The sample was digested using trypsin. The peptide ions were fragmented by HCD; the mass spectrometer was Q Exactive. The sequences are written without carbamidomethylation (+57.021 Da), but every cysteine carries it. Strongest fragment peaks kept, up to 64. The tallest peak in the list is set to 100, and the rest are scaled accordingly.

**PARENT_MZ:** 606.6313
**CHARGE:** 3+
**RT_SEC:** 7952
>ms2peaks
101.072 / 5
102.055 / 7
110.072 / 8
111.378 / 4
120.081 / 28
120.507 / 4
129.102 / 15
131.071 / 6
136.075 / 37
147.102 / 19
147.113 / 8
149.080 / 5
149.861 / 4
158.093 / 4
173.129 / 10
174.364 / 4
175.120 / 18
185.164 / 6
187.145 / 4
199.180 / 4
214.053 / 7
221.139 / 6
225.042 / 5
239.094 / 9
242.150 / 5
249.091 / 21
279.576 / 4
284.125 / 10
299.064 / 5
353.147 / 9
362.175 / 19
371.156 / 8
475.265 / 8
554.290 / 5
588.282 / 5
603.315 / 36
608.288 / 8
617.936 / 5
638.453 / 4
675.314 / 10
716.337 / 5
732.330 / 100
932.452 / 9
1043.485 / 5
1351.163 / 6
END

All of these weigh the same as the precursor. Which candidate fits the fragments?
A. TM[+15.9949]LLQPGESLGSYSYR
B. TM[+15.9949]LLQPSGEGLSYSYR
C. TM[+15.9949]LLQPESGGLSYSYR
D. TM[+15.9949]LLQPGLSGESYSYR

Chosen: A (TM[+15.9949]LLQPGESLGSYSYR). Tally of matched b and y ions: 10 for A, 8 for B, 8 for C and 8 for D.

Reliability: 99%
Fragment assignments: 101.072 imm Q, 102.055 imm E, 136.075 imm Y, 158.093 y1-NH3, 175.120 y1, 242.150 int(LQ), 249.091 b2, 284.125 int(PGE), 362.175 b3, 371.156 int(PGES), 475.265 b4, 588.282 y4, 603.315 b5, 608.288 y11++, 675.314 y5, 732.330 y6, 932.452 y8, 1043.485 y9-H2O